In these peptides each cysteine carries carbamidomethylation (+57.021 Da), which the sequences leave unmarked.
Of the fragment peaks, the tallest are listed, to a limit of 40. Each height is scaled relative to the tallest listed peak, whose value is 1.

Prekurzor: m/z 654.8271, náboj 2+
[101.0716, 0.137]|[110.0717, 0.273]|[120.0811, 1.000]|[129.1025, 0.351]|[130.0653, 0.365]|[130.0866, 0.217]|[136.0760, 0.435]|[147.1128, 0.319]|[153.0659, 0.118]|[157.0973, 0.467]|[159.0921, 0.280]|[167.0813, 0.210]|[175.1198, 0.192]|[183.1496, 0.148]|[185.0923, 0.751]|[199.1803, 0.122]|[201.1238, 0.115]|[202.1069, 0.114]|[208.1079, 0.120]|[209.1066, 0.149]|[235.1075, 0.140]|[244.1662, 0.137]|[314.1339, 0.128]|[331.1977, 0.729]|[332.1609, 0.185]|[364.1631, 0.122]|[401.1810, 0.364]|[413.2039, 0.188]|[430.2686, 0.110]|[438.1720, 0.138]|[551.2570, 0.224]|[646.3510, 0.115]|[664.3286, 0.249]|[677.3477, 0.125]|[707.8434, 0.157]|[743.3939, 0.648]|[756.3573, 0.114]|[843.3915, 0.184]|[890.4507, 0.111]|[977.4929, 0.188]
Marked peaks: F immonium (120.0811); y1-H2O (129.1025); y1-NH3 (130.0866); y1 (147.1128); a2 (157.0973); b2-H2O (167.0813); b2 (185.0923); int. FS (235.1075); int. PSE (314.1339); y3 (331.1977); b3 (332.1609); b4-H2O (401.1810); int. PSEV (413.2039); y4 (430.2686); y7 (743.3939); y9 (977.4929)
Matches:
- [Acetyl]-AAFSFPSEVPSK	strong
Modifications: acetylation on the N-terminus | Molecular formula: C61H89N13O19 | Error: -0.1 ppm | Share of listed intensity explained: 59% | Backbone bonds with an ion: 6 of 11 | Stretches of unproven order: A1-A2, S4-F5, P6-E8, P10-S11

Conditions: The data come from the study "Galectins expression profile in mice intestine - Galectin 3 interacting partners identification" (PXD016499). In terms of species, the sample is from Mus musculus. Sample details: strain: C57BL/6; material: jejunum enterocytes. Digestion enzyme: trypsin. Spectra were acquired by HCD fragmentation.